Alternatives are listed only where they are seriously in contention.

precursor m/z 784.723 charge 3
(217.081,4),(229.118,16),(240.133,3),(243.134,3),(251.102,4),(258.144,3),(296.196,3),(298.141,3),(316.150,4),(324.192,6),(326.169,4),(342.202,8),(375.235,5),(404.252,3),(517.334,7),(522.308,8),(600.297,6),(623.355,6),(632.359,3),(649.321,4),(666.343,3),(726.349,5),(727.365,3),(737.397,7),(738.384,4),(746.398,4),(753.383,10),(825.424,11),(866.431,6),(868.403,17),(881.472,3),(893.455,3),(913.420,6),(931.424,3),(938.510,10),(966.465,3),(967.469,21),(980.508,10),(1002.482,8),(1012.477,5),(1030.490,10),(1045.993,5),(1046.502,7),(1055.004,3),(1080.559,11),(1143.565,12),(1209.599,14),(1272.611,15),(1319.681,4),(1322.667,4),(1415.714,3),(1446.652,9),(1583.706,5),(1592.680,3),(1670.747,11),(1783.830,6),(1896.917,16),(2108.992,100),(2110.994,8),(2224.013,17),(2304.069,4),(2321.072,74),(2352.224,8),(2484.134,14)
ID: LGDDKAPM(+15.99)SVIELVDSNYEIK
Confidence: 90%
Chemical formula: C102H166N24O37S; Monoisotopic mass: 2351.1566 Da; Share of listed intensity explained: 27%; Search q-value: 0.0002; Observed mass: 2351.147 Da
Fragment matches:
666.343 y5
753.383 y6
868.403 y7
967.469 y8
1080.559 y9
1209.599 y10
1322.667 y11
600.297 b6
931.424 b9
1030.490 b10
1143.565 b11
1272.611 b12
649.321 y5-NH3
913.420 b9-H2O
1012.477 b10-H2O
1783.830 b17-NH3
258.144 a3
324.192 internal VIE-H2O
342.202 internal VIE

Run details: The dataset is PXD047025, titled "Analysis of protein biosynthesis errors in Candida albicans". This sample is of Candida albicans origin. Experimental condition: strain: T0; genotype: wild type; material: cells; medium: YPD; time: exponential phase (OD 1.0-1.5). Peptides were produced with trypsin as the protease. Source instrument: Q Exactive.